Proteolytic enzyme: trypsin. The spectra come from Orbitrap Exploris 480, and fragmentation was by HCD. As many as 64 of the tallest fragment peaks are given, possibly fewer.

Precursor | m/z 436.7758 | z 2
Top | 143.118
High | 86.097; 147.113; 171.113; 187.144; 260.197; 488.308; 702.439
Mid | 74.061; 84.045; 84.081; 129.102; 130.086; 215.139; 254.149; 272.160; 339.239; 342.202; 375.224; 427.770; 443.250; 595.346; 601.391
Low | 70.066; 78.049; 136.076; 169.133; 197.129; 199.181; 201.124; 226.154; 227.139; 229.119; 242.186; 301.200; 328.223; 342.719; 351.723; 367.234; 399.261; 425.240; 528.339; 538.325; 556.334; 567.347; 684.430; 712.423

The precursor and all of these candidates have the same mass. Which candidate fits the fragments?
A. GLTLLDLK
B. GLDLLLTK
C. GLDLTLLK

The answer is A.

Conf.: 99%
Interpreted peaks: {"immonium T": 74.06, "immonium K-NH3": 84.08, "immonium L/I": 86.10, "y1-H2O": 129.10, "y1-NH3": 130.09, "a2": 143.12, "y1": 147.11, "b2": 171.11, "int(LT-CO)": 187.14, "int(LT-H2O)": 197.13, "int(LD-CO)": 201.12, "int(LT)": 215.14, "int(LD)": 229.12, "y2-H2O": 242.19, "b3-H2O": 254.15, "y2": 260.20, "b3": 272.16, "y5^2": 301.20, "int(LTL)": 328.22, "int(LLD)": 342.20, "y6-H2O^2": 342.72, "y6^2": 351.72, "b4-H2O": 367.23, "y3": 375.22, "y7-H2O^2": 399.26, "precursor-H2O^2": 427.77, "int(TLLD)": 443.25, "y4": 488.31, "b6-H2O": 595.35, "y5": 601.39, "y6-H2O": 684.43, "y6": 702.44}